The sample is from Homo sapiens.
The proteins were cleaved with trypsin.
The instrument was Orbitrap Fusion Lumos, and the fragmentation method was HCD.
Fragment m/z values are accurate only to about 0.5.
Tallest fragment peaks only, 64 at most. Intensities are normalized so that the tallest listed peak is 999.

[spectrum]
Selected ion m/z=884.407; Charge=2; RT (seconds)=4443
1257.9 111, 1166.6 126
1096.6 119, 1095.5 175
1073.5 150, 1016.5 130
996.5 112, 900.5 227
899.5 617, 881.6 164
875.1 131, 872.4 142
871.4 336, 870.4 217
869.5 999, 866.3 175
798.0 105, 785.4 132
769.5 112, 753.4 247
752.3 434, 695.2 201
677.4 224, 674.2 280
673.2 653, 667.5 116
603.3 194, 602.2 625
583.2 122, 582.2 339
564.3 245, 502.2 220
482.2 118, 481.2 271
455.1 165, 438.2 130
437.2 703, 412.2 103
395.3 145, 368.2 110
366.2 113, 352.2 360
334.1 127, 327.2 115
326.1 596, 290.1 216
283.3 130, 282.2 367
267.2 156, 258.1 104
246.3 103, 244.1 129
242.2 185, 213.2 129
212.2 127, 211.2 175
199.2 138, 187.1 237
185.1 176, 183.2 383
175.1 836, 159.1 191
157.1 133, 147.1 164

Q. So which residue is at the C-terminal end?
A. Residue: arginine (R).

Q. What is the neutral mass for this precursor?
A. Evaluating 2 × (m/z − 1.00728) gives 1766.799 Da.

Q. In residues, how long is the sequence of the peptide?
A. 15 amino acid residues.

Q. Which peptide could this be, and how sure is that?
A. DVHETLGFPVAFEC(+47.98)R (high, 90%)

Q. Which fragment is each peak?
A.
y1: 175.1
y2: 326.1
y3: 455.1
y4: 602.2
y5: 673.2
y7: 869.5
y8: 1016.5
y9: 1073.5
b3: 352.2
b4: 481.2
b5: 582.2
b6: 695.2
b7: 752.3
b8: 899.5
b9: 996.5
b10: 1095.5
b11: 1166.6
y1-H2O: 157.1
y3-H2O: 437.2
b3-H2O: 334.1
b5-H2O: 564.3
b6-H2O: 677.4
a2: 187.1
y3-H2O isotope: 438.2
b4 isotope: 482.2
b5 isotope: 583.2
y4 isotope: 603.3
y5 isotope: 674.2
b7 isotope: 753.4
y7 isotope: 870.4
b8 isotope: 900.5
b10 isotope: 1096.6

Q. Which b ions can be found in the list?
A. b3, b4, b5, b6, b7, b8, b9, b10 and b11.